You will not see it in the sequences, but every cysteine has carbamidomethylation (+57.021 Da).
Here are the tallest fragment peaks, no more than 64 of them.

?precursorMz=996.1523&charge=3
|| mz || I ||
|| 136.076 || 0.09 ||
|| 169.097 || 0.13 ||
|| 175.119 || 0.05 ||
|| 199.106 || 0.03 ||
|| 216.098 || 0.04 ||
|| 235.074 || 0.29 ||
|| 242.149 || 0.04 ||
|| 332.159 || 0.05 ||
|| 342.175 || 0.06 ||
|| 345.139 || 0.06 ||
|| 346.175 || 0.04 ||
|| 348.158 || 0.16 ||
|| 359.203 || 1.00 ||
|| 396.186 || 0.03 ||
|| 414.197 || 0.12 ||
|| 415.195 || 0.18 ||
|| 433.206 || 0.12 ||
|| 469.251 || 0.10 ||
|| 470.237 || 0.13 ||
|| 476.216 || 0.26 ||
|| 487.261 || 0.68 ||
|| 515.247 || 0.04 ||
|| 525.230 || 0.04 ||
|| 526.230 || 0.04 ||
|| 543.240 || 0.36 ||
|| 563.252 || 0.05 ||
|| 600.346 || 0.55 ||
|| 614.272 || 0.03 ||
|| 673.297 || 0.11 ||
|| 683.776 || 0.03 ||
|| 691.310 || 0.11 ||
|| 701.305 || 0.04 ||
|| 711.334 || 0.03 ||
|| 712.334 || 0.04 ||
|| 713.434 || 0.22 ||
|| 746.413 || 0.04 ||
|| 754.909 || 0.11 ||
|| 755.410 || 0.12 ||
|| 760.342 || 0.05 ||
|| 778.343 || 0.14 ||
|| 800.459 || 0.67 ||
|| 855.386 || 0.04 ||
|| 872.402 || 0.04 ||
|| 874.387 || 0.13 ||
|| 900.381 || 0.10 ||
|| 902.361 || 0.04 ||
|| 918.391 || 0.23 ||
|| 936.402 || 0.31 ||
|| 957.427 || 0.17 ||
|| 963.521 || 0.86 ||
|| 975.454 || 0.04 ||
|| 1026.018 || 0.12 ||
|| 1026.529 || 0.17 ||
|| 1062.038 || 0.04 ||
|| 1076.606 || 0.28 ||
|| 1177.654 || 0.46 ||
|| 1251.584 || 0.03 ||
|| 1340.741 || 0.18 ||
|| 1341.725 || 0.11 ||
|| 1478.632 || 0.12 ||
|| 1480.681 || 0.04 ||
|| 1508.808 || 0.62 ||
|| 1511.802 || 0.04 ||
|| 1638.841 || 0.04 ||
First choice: SM[+15.9949]IQSQSSAPTSQEPAYTLYSLIQPSR - 0.99
Mods: oxidation on M2
Chemical formula: C128H204N34O46S
Explained intensity: 83%
Bonds covered: 17 of 26
Residues the ladder does not order: S1-M2, S8-A9, P10-E14, P15-Y17, P25-S26
Labelled peaks: 359.203 is y3 | 963.521 is y8 | 487.261 is y4 | 800.459 is y7 | 1508.808 is y13 | 600.346 is y5 | 1177.654 is y10 | 543.240 is internal PTSQE | 936.402 is b9 | 235.074 is b2 | 1076.606 is y9 | 476.216 is b4 | 918.391 is b9-H2O | 713.434 is y6 | 348.158 is b3 | 778.343 is b7 | 169.097 is internal AP | 470.237 is y4-NH3 | 433.206 is internal PAYT | 414.197 is internal PTSQ | 755.410 is y13 2+ iso1 | 1478.632 is b14 | 1026.018 is y18 2+ | 673.297 is b6-H2O | 754.909 is y13 2+ | 691.310 is b6 | 469.251 is y4-H2O | 136.076 is Y immonium | 342.175 is y3-NH3 | 345.139 is internal SQE | 175.119 is y1 | 332.159 is internal PAY | 563.252 is b5 | 216.098 is internal QS | 242.149 is internal IQ | 199.106 is internal PT

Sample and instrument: Biological source: Homo sapiens. Fragmentation mode: HCD.